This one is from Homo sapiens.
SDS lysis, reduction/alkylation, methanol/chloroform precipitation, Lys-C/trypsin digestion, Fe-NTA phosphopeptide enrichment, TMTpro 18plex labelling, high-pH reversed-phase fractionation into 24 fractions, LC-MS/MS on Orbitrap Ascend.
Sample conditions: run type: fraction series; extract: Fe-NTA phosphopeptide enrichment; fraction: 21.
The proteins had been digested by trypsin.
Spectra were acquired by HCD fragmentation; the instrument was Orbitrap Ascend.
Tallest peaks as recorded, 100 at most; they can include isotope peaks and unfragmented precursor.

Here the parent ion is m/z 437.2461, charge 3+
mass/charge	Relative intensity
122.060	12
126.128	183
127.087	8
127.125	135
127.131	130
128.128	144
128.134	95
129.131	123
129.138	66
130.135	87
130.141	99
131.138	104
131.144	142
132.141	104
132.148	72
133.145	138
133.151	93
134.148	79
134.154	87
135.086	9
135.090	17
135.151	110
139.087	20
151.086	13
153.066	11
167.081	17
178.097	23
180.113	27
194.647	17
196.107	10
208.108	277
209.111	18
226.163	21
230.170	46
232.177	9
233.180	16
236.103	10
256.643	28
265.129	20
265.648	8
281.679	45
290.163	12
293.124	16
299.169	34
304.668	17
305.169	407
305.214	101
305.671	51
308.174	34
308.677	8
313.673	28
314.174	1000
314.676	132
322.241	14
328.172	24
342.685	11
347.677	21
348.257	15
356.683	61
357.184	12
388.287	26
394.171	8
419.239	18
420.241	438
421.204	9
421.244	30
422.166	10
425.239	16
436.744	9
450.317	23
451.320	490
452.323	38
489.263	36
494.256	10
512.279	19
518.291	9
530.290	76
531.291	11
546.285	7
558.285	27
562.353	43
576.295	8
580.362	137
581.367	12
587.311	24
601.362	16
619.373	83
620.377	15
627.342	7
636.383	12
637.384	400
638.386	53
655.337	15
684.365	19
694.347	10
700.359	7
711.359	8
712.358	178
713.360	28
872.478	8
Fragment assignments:
126.128,reporter
127.125,reporter
127.131,reporter
128.128,reporter
128.134,reporter
129.131,reporter
129.138,reporter
130.135,reporter
130.141,reporter
131.138,reporter
131.144,reporter
132.141,reporter
132.148,reporter
133.145,reporter
133.151,reporter
134.148,reporter
134.154,reporter
135.151,reporter
226.163,y1++
281.679,y2-H2O++
305.214,tag ion
420.241,b1
421.244,b1 isotope
451.320,y1
452.323,y1 isotope
489.263,b2
558.285,b3-H2O
562.353,y2-H2O
576.295,b3
580.362,y2
581.367,y2 isotope
619.373,y3-H2O
620.377,y3-H2O isotope
637.384,y3
638.386,y3 isotope
655.337,b4-H2O
712.358,b5-H2O
713.360,b5-H2O isotope
872.478,y6-H2O
Possible identities:
- (tmtpro)-DS(-h2o)SPGEK(tmtpro) | toss-up
- (tmtpro)-DSS(-h2o)PGEK(tmtpro) | toss-up
These differ only in where the modification sits.
Taxon: Homo sapiens